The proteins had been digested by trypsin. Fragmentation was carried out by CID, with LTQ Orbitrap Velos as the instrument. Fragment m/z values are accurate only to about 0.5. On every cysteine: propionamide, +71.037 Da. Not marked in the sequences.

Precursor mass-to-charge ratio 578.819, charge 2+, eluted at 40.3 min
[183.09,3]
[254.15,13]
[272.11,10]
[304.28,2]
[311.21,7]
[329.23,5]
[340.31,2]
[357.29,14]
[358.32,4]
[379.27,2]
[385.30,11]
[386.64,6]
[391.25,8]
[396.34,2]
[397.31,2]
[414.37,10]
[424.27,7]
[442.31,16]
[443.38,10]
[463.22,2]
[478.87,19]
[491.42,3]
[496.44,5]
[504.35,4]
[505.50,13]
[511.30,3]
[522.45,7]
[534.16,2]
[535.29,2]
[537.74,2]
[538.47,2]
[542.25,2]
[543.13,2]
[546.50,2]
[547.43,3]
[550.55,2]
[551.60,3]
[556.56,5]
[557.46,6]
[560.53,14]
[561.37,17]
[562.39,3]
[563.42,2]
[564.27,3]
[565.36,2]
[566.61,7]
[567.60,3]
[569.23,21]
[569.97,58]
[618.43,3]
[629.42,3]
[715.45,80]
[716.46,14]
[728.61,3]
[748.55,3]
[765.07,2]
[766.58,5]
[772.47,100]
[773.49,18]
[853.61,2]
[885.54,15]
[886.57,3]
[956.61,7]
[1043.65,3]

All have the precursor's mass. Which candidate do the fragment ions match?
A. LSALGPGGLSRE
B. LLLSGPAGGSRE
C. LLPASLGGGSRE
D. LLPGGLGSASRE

Choice A, LSALGPGGLSRE. b and y ion matches: 21 for A, 8 for B, 8 for C and 8 for D.

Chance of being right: 0.99
What each peak is: 772.47 = y8, 715.45 = y7, 569.97 = precursor-H2O++, 478.87 = y10++, 773.49 = y8 iso1, 561.37 = y5, 442.31 = b5, 885.54 = y9, 716.46 = y7 iso1, 357.29 = a4, 505.50 = b11++, 254.15 = b3-H2O, 385.30 = b4, 414.37 = a5, 272.11 = b3, 391.25 = y3, 424.27 = b5-H2O, 956.61 = y10, 766.58 = b9, 504.35 = y4, 748.55 = b9-H2O, 562.39 = y5 iso1, 183.09 = b2-H2O, 1043.65 = y11, 618.43 = y6, 886.57 = y9 iso1, 853.61 = b10, 304.28 = y2